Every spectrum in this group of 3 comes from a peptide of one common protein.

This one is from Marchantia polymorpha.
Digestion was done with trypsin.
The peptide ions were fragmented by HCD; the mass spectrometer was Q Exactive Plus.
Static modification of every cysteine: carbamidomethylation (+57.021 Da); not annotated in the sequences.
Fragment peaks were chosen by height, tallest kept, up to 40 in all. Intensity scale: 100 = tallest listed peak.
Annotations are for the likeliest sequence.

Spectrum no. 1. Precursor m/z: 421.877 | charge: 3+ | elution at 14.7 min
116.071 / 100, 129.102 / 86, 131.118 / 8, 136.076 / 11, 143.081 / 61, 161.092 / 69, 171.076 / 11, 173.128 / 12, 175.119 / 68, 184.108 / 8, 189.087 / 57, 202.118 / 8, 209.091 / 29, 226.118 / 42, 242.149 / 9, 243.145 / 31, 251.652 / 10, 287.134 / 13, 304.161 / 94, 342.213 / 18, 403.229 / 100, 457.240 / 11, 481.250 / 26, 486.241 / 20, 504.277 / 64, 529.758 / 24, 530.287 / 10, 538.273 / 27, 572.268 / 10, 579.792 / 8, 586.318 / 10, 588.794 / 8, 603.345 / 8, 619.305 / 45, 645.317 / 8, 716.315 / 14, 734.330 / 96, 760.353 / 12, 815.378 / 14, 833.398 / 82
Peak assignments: {"y1 +R": 175.119, "y2 +E": 304.161, "y3 +V": 403.229, "y3++": 202.118, "y4 +T": 504.277, "y5 +D": 619.305, "y6 +D": 734.330, "y7 +V": 833.398, "y8++ +K": 481.250, "y9++ +N": 538.273, "y10++ +T": 588.794, "b2 +ST": 189.087, "b5 +NKV": 530.287, "b6 +D": 645.317, "b7 +D": 760.353, "y2-NH3": 287.134, "y6-H2O": 716.315, "y9-NH3++": 529.758, "y10-H2O++": 579.792, "b2-H2O": 171.076, "a2": 161.092, "int(NK)": 243.145, "int(NKV)": 342.213, "int(NKVD)": 457.240}
Best hit: STNKVDDTVER
Probability correct: 99%

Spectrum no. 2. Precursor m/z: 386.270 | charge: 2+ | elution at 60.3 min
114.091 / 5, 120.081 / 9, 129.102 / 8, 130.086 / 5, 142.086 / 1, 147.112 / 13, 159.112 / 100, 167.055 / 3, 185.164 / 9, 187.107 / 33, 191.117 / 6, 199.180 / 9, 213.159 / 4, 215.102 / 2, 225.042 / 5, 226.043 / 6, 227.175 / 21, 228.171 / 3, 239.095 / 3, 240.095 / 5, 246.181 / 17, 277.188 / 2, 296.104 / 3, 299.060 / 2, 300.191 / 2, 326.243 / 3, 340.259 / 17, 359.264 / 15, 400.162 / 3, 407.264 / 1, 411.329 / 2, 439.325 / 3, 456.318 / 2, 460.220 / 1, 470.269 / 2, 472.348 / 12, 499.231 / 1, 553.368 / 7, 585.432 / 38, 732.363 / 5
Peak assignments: {"y1 +K": 147.112, "y2 +V": 246.181, "y3 +L": 359.264, "y4 +I": 472.348, "y5 +I": 585.432, "b2 +SV": 187.107, "b3 +I": 300.191, "y1-H2O": 129.102, "y1-NH3": 130.086, "y2-H2O": 228.171, "a2": 159.112, "int(VI-CO)": 185.164, "int(II-CO)": 199.180, "int(VI)": 213.159, "int(II)": 227.175, "int(VII)": 326.243, "int(IIL)": 340.259, "int(VIIL)": 439.325}
Best hit: SVIILVK
Probability correct: 99%

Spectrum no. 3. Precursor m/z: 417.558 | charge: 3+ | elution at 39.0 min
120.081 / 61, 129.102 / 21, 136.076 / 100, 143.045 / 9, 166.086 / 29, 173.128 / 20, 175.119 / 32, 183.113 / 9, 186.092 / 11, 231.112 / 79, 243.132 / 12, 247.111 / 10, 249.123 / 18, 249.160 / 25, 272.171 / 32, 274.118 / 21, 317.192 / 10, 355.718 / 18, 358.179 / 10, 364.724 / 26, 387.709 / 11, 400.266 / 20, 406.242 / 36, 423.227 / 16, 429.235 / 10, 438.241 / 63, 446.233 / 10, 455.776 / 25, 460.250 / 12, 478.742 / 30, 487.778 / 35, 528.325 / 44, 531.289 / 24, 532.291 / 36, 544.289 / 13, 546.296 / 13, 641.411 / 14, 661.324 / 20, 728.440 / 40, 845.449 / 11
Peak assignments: {"y1 +R": 175.119, "y2 +P": 272.171, "y3 +K": 400.266, "y4 +Q": 528.325, "y5 +I": 641.411, "y6 +S": 728.440, "y6++": 364.724, "y7++ +M(ox)": 438.241, "y8++ +V": 487.778, "y6-H2O++": 355.718, "y7-CH4SO++": 406.242, "y7-H2O++": 429.235, "y8-CH4SO++": 455.776, "b3-H2O": 358.179, "a2": 249.123, "int(VM(ox))": 247.111, "Imm-F": 120.081}
Best hit: EFVM(ox)SIQKPR
Probability correct: 99%

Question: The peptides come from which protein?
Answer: 6-phosphogluconate dehydrogenase, decarboxylating (Mp_6g16320, A0AAF6BSN3).

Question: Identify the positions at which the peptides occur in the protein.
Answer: STNKVDDTVER (38-48), EFVMSIQKPR (65-74), SVIILVK (75-81).

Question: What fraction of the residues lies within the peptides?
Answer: They cover 28 of 492 residues (6%).